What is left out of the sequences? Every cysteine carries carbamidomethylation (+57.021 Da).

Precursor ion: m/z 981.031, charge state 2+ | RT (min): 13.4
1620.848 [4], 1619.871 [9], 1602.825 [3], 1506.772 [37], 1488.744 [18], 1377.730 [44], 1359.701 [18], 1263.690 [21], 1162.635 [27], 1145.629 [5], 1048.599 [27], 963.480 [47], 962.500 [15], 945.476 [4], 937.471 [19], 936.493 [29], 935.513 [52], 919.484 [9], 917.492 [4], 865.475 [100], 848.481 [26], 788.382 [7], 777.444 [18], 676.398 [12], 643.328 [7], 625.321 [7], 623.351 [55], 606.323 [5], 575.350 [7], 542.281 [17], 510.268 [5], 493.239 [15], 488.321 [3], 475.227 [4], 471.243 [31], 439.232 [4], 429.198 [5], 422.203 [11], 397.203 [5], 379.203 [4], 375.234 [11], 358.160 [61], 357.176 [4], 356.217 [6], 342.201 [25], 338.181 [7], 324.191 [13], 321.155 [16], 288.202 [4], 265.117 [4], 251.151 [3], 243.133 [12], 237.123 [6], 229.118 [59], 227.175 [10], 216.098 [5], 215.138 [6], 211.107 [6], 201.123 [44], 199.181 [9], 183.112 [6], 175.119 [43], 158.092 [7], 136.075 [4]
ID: EVLLENTNLSATTSLSLR (confident, 99%)
PTMs: none
Calculated mass: 1960.0477 Da
Precursor neutral mass: 1960.047 Da
Order taken from the database: E1-V2
Peaks accounted for: 229.118 -> b2; 935.513 -> y9; 1377.730 -> y13; 201.123 -> a2; 175.119 -> y1; 1506.772 -> y14; 1162.635 -> y11; 1048.599 -> y10; 848.481 -> y8; 342.201 -> b3; 1263.690 -> y12; 777.444 -> y7; 324.191 -> b3-18; 243.133 -> internal LE; 676.398 -> y6; 375.234 -> y3; 227.175 -> internal LL; 199.181 -> internal LL-28; 575.350 -> y5; 158.092 -> y1-17; 211.107 -> b2-18; 215.138 -> internal LE-28; 356.217 -> internal LLE; 216.098 -> internal NT; 288.202 -> y2; 357.176 -> internal LEN; 1602.825 -> y15-17; 488.321 -> y4

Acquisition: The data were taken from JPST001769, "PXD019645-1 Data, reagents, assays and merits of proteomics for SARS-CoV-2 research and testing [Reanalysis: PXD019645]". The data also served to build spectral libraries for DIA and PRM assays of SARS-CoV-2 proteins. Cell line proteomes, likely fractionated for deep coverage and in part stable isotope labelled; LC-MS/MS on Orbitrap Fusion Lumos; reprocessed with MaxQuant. Protease used: trypsin. Source instrument: Orbitrap Fusion Lumos.